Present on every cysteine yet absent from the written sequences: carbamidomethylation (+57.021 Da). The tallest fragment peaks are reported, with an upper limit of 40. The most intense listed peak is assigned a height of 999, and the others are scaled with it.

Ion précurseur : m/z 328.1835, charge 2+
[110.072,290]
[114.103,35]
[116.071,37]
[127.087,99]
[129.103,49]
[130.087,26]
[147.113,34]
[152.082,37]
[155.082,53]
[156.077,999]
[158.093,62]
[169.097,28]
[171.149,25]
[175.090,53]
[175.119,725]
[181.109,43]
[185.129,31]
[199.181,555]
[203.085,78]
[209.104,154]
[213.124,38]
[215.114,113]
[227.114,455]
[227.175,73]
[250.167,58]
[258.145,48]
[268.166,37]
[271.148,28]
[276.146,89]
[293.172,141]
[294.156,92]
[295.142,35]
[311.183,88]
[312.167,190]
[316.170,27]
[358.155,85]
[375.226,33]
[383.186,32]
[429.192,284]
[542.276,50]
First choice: LLAMAH (confidence 0.98)
Bonds covered: 5 of 5
Measured neutral mass: 654.352 Da
Peak annotations: 156.077 is y1+; 199.181 is a2+; 227.114 is y2+; 110.072 is immonium H; 429.192 is y4+; 209.104 is y2-H2O+; 358.155 is y3+; 203.085 is internal AM; 227.175 is b2+; 175.090 is internal AM-CO; 542.276 is y5+; 185.129 is internal LA; 316.170 is internal LAM

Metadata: Taxonomy: Homo sapiens. Precursor fragmentation: HCD.